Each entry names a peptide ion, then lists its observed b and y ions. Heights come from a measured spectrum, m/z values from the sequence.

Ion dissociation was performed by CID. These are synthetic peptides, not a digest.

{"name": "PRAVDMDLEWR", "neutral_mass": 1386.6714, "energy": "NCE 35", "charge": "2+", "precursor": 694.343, "ms2": [[254.1611, 6, "b2"], [270.1505, 1, "b5++"], [325.1983, 3, "b3"], [361.1983, 67, "y2"], [393.1842, 1, "b7++"], [424.2667, 2, "b4"], [425.1998, 7, "y6++"], [482.7133, 6, "y7++"], [490.2408, 8, "y3"], [514.2475, 3, "b9++"], [532.2475, 8, "y8++"], [539.2936, 78, "b5"], [567.7661, 3, "y9++"], [603.3250, 87, "y4"], [607.2872, 7, "b10++"], [645.8166, 3, "y10++"], [670.3341, 8, "b6"], [718.3519, 4, "y5"], [785.3610, 80, "b7"], [849.3923, 86, "y6"], [898.4451, 9, "b8"], [964.4193, 8, "y7"], [1027.4877, 100, "b9"], [1063.4877, 7, "y8"], [1134.5248, 20, "y9"], [1213.5670, 18, "b10"]]}

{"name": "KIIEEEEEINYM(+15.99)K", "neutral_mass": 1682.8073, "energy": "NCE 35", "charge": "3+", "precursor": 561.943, "ms2": [[229.1094, 1, "y3++"], [242.1863, 4, "b2"], [286.1309, 5, "y4++"], [294.1482, 9, "y2"], [307.1814, 1, "b5++"], [342.6729, 26, "y5++"], [355.2704, 30, "b3"], [371.7027, 5, "b6++"], [407.1942, 8, "y6++"], [436.2240, 15, "b7++"], [457.2115, 35, "y3"], [471.7155, 11, "y7++"], [484.3130, 17, "b4"], [500.7453, 60, "b8++"], [536.2368, 6, "y8++"], [557.2874, 1, "b9++"], [571.2545, 100, "y4"], [600.7581, 5, "y9++"], [613.3555, 22, "b5"], [614.3088, 28, "b10++"], [665.2794, 9, "y10++"], [684.3385, 56, "y5"], [695.8405, 7, "b11++"], [721.8214, 3, "y11++"], [742.3981, 28, "b6"], [769.3582, 44, "b12++"], [778.3635, 4, "y12++"], [813.3811, 29, "y6"], [871.4407, 21, "b7"], [942.4237, 5, "y7"], [1000.4833, 57, "b8"], [1071.4663, 1, "y8"], [1113.5674, 4, "b9"], [1227.6104, 1, "b10"], [1329.5515, 1, "y10"]]}

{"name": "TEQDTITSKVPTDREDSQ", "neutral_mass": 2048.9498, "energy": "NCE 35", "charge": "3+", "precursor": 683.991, "ms2": [[231.0975, 6, "b2"], [234.1084, 1, "y2"], [349.1354, 1, "y3"], [359.1561, 2, "b3"], [375.1566, 1, "y6++"], [474.1831, 73, "b4"], [474.2069, 73, "y8++"], [478.1780, 1, "y4"], [502.7484, 13, "b9++"], [523.7411, 4, "y9++"], [552.2826, 31, "b10++"], [575.2308, 5, "b5"], [587.7886, 6, "y10++"], [631.3046, 7, "y11++"], [634.2791, 3, "y5"], [651.3328, 3, "b12++"], [688.3148, 5, "b6"], [708.8463, 1, "b13++"], [738.3704, 13, "y13++"], [749.3060, 2, "y6"], [786.8969, 2, "b14++"], [788.8943, 18, "y14++"], [789.3625, 18, "b7"], [846.4078, 26, "y15++"], [850.3537, 4, "y7"], [851.4182, 4, "b15++"], [876.3945, 4, "b8"], [908.9316, 11, "b16++"], [910.4371, 100, "y16++"], [947.4065, 93, "y8"], [952.4476, 18, "b17++"], [974.9584, 2, "y17++"], [1004.4895, 14, "b9"], [1046.4749, 3, "y9"], [1103.5579, 26, "b10"], [1174.5698, 1, "y10"], [1261.6019, 1, "y11"], [1301.6583, 1, "b12"], [1362.6495, 1, "y12"], [1416.6853, 1, "b13"]]}

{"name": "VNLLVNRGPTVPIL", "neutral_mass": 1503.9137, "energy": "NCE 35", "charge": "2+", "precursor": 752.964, "ms2": [[214.1186, 1, "b2"], [245.1860, 1, "y2"], [327.2027, 2, "b3"], [342.2387, 48, "y3"], [405.2532, 1, "b7++"], [440.2867, 2, "b4"], [441.3072, 4, "y4"], [482.2903, 1, "b9++"], [532.8142, 2, "b10++"], [533.3244, 2, "y10++"], [539.3552, 2, "b5"], [542.3548, 1, "y5"], [582.3484, 8, "b11++"], [630.8748, 4, "b12++"], [639.4076, 5, "y6"], [646.4084, 1, "y12++"], [653.3981, 1, "b6"], [687.4168, 16, "b13++"], [696.4291, 5, "y7"], [703.4299, 1, "y13++"], [809.4992, 6, "b7"], [852.5302, 2, "y8"], [866.5207, 6, "b8"], [963.5734, 1, "b9"], [966.5731, 6, "y9"], [1064.6211, 6, "b10"], [1065.6415, 8, "y10"], [1163.6896, 100, "b11"], [1178.7256, 1, "y11"], [1260.7423, 1, "b12"], [1291.8097, 1, "y12"]]}

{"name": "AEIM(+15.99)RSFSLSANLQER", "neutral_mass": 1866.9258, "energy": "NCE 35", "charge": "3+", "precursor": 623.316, "ms2": [[175.1190, 1, "y1"], [201.0870, 7, "b2"], [273.1557, 2, "y4++"], [304.1616, 18, "y2"], [309.1574, 1, "b5++"], [314.1711, 3, "b3"], [330.1772, 5, "y5++"], [352.6734, 1, "b6++"], [365.6957, 5, "y6++"], [409.2118, 14, "y7++"], [426.2076, 11, "b7++"], [432.2201, 59, "y3"], [465.7538, 8, "y8++"], [469.7237, 19, "b8++"], [509.2698, 13, "y9++"], [526.2657, 50, "b9++"], [545.3042, 34, "y4"], [569.7817, 66, "b10++"], [582.8040, 10, "y10++"], [605.3002, 75, "b11++"], [617.3076, 12, "b5"], [626.3200, 1, "y11++"], [659.3471, 100, "y5"], [662.3217, 39, "b12++"], [704.3396, 12, "b6"], [704.3706, 12, "y12++"], [718.8638, 74, "b13++"], [730.3842, 64, "y6"], [777.8883, 12, "y13++"], [782.8931, 26, "b14++"], [817.4163, 92, "y7"], [834.4303, 31, "y14++"], [851.4080, 17, "b7"], [930.5003, 10, "y8"], [938.4400, 20, "b8"], [1017.5323, 10, "y9"], [1051.5240, 15, "b9"], [1138.5562, 3, "b10"], [1164.6007, 1, "y10"], [1209.5933, 3, "b11"], [1251.6328, 1, "y11"], [1323.6361, 1, "b12"], [1436.7202, 1, "b13"]]}

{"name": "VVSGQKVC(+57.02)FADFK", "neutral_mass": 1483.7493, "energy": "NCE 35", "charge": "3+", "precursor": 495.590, "ms2": [[147.1128, 1, "y1"], [199.1441, 12, "b2"], [205.1077, 1, "y3++"], [286.1761, 1, "b3"], [294.1812, 11, "y2"], [300.1792, 1, "b6++"], [314.1605, 1, "y5++"], [343.1976, 1, "b4"], [349.7134, 1, "b7++"], [394.1758, 1, "y6++"], [429.7287, 1, "b8++"], [443.7100, 1, "y7++"], [471.2562, 1, "b5"], [480.2453, 1, "y4"], [503.2629, 1, "b9++"], [507.7575, 1, "y8++"], [571.7868, 1, "y9++"], [596.2950, 10, "b11++"], [599.3511, 1, "b6"], [600.2975, 5, "y10++"], [627.3137, 1, "y5"], [643.8135, 100, "y11++"], [669.8292, 1, "b12++"], [693.3477, 3, "y12++"], [698.4196, 1, "b7"], [787.3444, 1, "y6"], [858.4502, 1, "b8"], [886.4128, 1, "y7"], [1005.5186, 1, "b9"], [1014.5077, 1, "y8"]]}

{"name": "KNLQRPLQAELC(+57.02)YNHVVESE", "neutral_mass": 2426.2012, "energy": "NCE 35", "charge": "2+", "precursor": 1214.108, "ms2": [[356.2292, 1, "b3"], [364.1351, 1, "y3"], [463.2035, 1, "y4"], [484.2878, 1, "b4"], [562.2719, 1, "y5"], [625.2795, 1, "y10++"], [640.3889, 8, "b5"], [646.3777, 1, "b11++"], [699.3308, 6, "y6"], [725.3194, 1, "y12++"], [726.3930, 1, "b12++"], [737.4417, 1, "b6"], [789.3486, 1, "y13++"], [807.9247, 1, "b13++"], [813.3737, 4, "y7"], [850.5258, 5, "b7"], [864.9462, 3, "b14++"], [894.4171, 1, "y15++"], [933.4756, 37, "b15++"], [972.4677, 1, "y16++"], [976.4371, 8, "y8"], [978.5844, 10, "b8"], [983.0098, 100, "b16++"], [1032.5441, 52, "b17++"], [1036.4969, 2, "y17++"], [1049.6215, 8, "b9"], [1093.0389, 8, "y18++"], [1097.0653, 80, "b18++"], [1136.4677, 8, "y9"], [1140.5813, 28, "b19++"], [1150.0604, 23, "y19++"], [1178.6641, 18, "b10"], [1249.5518, 8, "y10"], [1291.7480, 12, "b11"], [1378.5944, 3, "y11"], [1449.6315, 5, "y12"], [1451.7787, 2, "b12"], [1577.6901, 1, "y13"], [1614.8420, 10, "b13"], [1690.7742, 1, "y14"], [1728.8850, 14, "b14"], [1787.8269, 7, "y15"], [1865.9440, 3, "b15"], [1943.9280, 2, "y16"], [1965.0123, 1, "b16"]]}